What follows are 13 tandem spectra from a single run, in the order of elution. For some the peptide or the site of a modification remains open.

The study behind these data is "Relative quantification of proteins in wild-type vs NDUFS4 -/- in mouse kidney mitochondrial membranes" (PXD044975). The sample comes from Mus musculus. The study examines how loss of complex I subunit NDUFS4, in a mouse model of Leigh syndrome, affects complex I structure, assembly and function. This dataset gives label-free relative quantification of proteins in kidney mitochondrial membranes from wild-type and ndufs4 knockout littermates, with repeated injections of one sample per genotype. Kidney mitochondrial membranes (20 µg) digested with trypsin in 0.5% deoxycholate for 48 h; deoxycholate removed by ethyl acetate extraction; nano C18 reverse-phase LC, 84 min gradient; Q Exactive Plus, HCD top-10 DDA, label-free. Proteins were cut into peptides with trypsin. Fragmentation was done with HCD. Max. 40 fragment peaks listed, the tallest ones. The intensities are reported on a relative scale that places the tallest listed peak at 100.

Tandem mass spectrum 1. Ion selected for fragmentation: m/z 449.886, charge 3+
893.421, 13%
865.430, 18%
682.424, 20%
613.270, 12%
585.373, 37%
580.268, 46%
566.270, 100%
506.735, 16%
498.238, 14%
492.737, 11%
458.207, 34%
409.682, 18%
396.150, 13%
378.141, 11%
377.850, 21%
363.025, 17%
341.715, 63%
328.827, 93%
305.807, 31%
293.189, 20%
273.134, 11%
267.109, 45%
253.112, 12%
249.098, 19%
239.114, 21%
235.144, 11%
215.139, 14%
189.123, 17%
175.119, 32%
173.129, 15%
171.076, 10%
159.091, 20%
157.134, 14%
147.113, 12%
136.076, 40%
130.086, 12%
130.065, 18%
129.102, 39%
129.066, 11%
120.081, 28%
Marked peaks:
y2 +VA: 189.12
b2 +HE: 267.11
b3 +E: 396.15
b6²⁺ +HER: 409.68
b7²⁺ +P: 458.21
b8²⁺ +P: 506.74
b9²⁺ +F: 580.27
b2-H2O: 249.10
b3-H2O: 378.14
a2: 239.11
F immonium: 120.08
Best hit: HEEHERPPFVA
Probability correct: 99%
Runners-up: -
Backbone bonds with an ion: 6 of 10 | Observed mass: 1346.636 Da

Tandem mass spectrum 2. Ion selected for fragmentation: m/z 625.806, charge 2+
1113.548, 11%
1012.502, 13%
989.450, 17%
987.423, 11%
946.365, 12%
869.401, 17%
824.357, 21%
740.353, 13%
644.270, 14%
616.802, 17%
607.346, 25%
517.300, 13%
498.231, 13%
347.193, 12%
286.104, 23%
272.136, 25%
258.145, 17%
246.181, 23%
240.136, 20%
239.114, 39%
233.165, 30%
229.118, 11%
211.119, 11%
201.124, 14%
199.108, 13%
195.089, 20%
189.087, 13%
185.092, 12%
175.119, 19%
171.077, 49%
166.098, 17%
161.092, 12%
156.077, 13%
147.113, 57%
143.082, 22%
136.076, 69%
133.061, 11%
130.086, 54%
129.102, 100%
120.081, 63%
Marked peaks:
y1 +K: 147.11
y2 +V: 246.18
y5 +PTY: 607.35
y8 +FEE: 1012.50
y9 +T: 1113.55
b2 +HT: 239.11
b5 +FEE: 644.27
y1-H2O: 129.10
y1-NH3: 130.09
b7-H2O: 824.36
b8-H2O: 987.42
a2: 211.12
precursor-H2O²⁺: 616.80
PT internal: 199.11
F immonium: 120.08
Y immonium: 136.08
Best hit: HTFEEPTYVK
Probability correct: 99%
Runners-up: -
Backbone bonds with an ion: 5 of 9 | Observed mass: 1249.597 Da

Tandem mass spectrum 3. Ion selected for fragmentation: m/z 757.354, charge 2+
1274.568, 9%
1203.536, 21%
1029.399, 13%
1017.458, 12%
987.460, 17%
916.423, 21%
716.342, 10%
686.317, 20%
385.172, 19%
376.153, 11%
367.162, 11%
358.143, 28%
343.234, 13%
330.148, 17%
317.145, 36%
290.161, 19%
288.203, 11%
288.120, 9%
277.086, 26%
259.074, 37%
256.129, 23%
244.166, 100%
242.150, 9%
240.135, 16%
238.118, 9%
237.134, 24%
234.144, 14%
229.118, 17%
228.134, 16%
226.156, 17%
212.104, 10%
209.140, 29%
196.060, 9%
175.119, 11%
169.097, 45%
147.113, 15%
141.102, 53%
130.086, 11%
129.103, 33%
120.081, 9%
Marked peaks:
y1 +K: 147.11
y2 +P: 244.17
y3 +V: 343.23
y6 +EED: 716.34
y8 +AE: 916.42
y9 +A: 987.46
y11 +SE: 1203.54
y12 +A: 1274.57
y13²⁺ +P: 686.32
b3 +AAP: 240.14
y1-H2O: 129.10
y1-NH3: 130.09
y2-H2O: 226.16
PAS-H2O internal: 238.12
PAS internal: 256.13
ASE internal: 288.12
PASE internal: 385.17
Best hit: AAPASEAAEEEDVPK
Probability correct: 99%
Runners-up: -
Backbone bonds with an ion: 9 of 14 | Observed mass: 1512.693 Da

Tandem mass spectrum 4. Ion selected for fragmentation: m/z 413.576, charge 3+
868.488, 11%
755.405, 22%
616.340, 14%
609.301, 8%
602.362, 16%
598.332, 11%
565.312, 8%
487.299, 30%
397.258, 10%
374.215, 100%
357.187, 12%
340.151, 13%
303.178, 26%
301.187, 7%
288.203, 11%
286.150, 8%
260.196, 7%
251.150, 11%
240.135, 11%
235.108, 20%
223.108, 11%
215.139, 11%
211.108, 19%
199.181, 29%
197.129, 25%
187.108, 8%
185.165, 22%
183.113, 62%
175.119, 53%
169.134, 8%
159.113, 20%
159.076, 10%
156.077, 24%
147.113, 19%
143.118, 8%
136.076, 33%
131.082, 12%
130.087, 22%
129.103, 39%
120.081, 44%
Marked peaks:
y1 +K: 147.11
y2 +L: 260.20
y3 +H: 397.26
y6 +TQE: 755.41
y7 +L: 868.49
b2 +AS: 159.08
y1-H2O: 129.10
y1-NH3: 130.09
b3-H2O: 240.14
a2: 131.08
Best hit: ASVILTQEHLK
Probability correct: 99%
Runners-up: -
Backbone bonds with an ion: 6 of 10 | Observed mass: 1237.706 Da

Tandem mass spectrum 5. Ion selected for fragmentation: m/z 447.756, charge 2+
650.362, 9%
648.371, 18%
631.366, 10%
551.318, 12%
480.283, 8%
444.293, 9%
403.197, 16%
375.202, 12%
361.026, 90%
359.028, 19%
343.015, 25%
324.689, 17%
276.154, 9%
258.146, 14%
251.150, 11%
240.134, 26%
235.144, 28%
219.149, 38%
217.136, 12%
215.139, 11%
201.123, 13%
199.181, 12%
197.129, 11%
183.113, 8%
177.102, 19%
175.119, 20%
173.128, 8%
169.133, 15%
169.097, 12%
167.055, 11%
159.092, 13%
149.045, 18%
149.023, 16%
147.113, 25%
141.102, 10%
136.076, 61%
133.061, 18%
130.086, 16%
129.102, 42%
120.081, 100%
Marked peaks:
y1 +K: 147.11
y4 +AYV: 480.28
y5 +A: 551.32
y6 +P: 648.37
y6²⁺: 324.69
y1-H2O: 129.10
y1-NH3: 130.09
a2: 219.15
PAA internal: 240.13
PAAY internal: 403.20
F immonium: 120.08
Y immonium: 136.08
Best hit: FVPAAYVK
Probability correct: 80%
Runners-up: something unlisted (confidence 20%)
Observed mass: 893.497 Da

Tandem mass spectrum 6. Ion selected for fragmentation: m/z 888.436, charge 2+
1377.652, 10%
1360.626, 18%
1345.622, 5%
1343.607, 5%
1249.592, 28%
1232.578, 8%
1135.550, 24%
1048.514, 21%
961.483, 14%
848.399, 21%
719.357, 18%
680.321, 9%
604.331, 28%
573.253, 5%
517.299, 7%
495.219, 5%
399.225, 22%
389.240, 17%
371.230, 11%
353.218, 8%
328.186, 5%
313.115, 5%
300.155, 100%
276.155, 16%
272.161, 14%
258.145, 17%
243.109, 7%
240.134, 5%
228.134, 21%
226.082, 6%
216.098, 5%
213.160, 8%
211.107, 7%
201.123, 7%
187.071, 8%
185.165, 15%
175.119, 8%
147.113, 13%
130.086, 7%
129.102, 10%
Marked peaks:
y1 +K: 147.11
y2 +E: 276.16
y3 +I: 389.24
y4 +Q: 517.30
y5 +S: 604.33
y6 +D: 719.36
y7 +E: 848.40
y8 +L: 961.48
y9 +S: 1048.51
y10 +S: 1135.55
y11 +N: 1249.59
y12 +Q: 1377.65
b2 +AD: 187.07
b3 +I: 300.16
b4 +V: 399.23
y1-H2O: 129.10
y1-NH3: 130.09
y2-H2O: 258.15
y3-H2O: 371.23
y12-NH3: 1360.63
y12-H2O²⁺: 680.32
a3: 272.16
IV-CO internal: 185.17
SL internal: 201.12
IV internal: 213.16
SQ internal: 216.10
VQ internal: 228.13
QN internal: 243.11
DIV internal: 328.19
Best hit: ADIVQNSSLEDSQIEK
Probability correct: 99%
Runners-up: -
Backbone bonds with an ion: 14 of 15 | Observed mass: 1774.857 Da

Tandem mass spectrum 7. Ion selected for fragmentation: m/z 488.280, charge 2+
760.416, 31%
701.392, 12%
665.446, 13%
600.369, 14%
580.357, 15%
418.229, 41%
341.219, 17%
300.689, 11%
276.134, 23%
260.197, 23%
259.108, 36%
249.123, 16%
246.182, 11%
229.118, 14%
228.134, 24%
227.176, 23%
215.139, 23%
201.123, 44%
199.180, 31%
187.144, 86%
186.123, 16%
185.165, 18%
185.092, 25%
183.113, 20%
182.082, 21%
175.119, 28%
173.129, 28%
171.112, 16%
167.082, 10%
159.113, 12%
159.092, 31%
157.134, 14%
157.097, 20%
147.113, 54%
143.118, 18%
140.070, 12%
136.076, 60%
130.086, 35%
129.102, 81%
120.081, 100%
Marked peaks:
y1 +K: 147.11
y4 +PSS: 418.23
b2 +PS: 185.09
y1-H2O: 129.10
y1-NH3: 130.09
b2-H2O: 167.08
a2: 157.10
F immonium: 120.08
Best hit: PSILFPSSK
Probability correct: 55%
Runners-up: something unlisted (confidence 45%)
Observed mass: 974.545 Da

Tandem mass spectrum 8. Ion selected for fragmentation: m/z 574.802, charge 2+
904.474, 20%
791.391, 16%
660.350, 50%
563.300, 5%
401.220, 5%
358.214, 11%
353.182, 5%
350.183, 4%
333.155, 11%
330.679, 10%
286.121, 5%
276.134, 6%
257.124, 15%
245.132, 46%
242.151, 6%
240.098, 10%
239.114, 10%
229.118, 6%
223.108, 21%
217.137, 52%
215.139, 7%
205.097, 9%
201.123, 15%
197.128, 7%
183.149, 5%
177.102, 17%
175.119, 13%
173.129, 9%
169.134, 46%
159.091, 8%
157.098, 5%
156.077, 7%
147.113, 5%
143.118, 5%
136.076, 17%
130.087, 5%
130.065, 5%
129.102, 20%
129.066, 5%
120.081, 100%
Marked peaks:
y1 +R: 175.12
y5: 563.30
y6 +P: 660.35
y6²⁺: 330.68
y7 +M: 791.39
y8 +I: 904.47
b2 +LM: 245.13
b3 +I: 358.21
a2: 217.14
MPG internal: 286.12
Best hit: LMIMPGMISR
Probability correct: 99%
Runners-up: -
Backbone bonds with an ion: 5 of 9 | Observed mass: 1147.589 Da

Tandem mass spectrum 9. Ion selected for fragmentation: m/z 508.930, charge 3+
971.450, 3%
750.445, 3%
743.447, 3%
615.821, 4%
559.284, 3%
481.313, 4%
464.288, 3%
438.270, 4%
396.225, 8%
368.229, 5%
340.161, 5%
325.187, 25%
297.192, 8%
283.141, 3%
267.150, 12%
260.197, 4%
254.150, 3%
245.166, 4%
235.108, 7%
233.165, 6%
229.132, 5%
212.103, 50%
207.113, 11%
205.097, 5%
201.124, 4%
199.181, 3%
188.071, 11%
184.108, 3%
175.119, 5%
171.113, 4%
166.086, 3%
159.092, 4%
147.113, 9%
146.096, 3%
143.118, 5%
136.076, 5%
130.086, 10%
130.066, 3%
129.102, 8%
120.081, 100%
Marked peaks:
y1 +K: 147.11
y2 +L: 260.20
y6: 750.45
y9²⁺ +DDH: 559.28
y10²⁺ +L: 615.82
y1-H2O: 129.10
y1-NH3: 130.09
a2: 267.15
F immonium: 120.08
Best hit: FFLDDHTLEFLK
Probability correct: 80%
Runners-up: something unlisted (confidence 20%)
Observed mass: 1523.768 Da

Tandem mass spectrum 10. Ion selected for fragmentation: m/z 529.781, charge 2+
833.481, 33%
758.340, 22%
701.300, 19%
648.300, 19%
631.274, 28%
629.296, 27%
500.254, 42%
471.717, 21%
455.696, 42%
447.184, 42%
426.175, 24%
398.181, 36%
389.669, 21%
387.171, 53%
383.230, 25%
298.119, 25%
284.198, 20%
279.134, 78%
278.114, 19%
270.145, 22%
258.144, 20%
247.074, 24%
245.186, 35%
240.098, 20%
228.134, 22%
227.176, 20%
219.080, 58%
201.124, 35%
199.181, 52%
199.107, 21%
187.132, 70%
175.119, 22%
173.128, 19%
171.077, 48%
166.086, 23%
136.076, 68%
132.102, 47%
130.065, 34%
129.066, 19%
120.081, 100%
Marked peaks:
y1 +L: 132.10
y2 +L: 245.19
b2 +DM: 247.07
b7: 701.30
y2-H2O: 227.18
a2: 219.08
Best hit: DMANPTALLL
Probability correct: 70%
Runners-up: something unlisted (confidence 30%)
Observed mass: 1057.547 Da

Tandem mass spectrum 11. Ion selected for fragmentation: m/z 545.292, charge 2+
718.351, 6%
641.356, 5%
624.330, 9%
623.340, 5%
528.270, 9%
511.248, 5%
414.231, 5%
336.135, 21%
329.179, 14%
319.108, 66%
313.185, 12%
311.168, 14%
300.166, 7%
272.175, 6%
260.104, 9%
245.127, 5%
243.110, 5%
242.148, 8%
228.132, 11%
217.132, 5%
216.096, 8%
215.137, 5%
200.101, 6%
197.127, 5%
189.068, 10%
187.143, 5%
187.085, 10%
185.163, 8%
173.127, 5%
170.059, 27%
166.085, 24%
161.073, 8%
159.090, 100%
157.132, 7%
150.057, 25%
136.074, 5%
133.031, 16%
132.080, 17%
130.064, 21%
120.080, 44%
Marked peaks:
y1 +M: 150.06
y2 +W: 336.14
b2 +IN: 228.13
b3 +T: 329.18
b6 +LQA: 641.36
b3-H2O: 311.17
b6-H2O: 623.34
b6-NH3: 624.33
LQA internal: 313.19
TLQA internal: 414.23
W immonium: 159.09
Best hit: INTLQAIWM
Probability correct: 99%
Runners-up: -
Backbone bonds with an ion: 5 of 8 | Observed mass: 1088.569 Da

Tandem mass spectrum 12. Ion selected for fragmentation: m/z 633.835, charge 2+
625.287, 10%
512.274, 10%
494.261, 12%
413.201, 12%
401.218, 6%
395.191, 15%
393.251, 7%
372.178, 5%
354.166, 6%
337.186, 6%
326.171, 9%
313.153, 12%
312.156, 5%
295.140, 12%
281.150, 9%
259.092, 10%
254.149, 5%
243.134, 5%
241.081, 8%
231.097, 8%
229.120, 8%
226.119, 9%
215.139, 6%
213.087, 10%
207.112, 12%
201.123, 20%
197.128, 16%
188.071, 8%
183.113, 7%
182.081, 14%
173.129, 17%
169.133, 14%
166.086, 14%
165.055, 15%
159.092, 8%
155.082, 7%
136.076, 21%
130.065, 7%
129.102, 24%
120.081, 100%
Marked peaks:
y1 +Y: 182.08
y2 +V: 281.15
b2 +EE: 259.09
b3 +I: 372.18
b2-H2O: 241.08
b3-H2O: 354.17
a2: 231.10
GPV internal: 254.15
FGPV internal: 401.22
F immonium: 120.08
Y immonium: 136.08
Best hit: EEIFGPVLTVY
Probability correct: 65%
Runners-up: something unlisted (confidence 35%)
Observed mass: 1265.655 Da

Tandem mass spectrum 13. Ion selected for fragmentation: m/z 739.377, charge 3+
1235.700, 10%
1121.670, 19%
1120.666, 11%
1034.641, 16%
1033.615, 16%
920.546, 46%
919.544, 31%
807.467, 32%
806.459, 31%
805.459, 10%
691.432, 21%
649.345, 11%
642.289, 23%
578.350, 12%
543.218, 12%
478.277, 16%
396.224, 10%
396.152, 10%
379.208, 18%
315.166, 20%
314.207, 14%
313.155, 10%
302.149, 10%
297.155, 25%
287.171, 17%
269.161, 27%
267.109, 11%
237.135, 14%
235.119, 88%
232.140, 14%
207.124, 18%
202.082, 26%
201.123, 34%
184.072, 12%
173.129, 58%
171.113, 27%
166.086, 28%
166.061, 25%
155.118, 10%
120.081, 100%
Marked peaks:
y1 +F: 166.09
y2 +F: 313.16
b3 +GGS: 202.08
b4 +L: 315.17
b3-H2O: 184.07
b4-H2O: 297.16
b5-H2O: 396.22
a4: 287.17
PFG internal: 302.15
ISL internal: 314.21
EEH internal: 396.15
FEEH internal: 543.22
PHPFGI internal: 649.35
F immonium: 120.08
Best hit: GGSLVPHPFGISLFEEHVFF
Probability correct: 60%
Runners-up: something unlisted (confidence 40%)
Observed mass: 2215.109 Da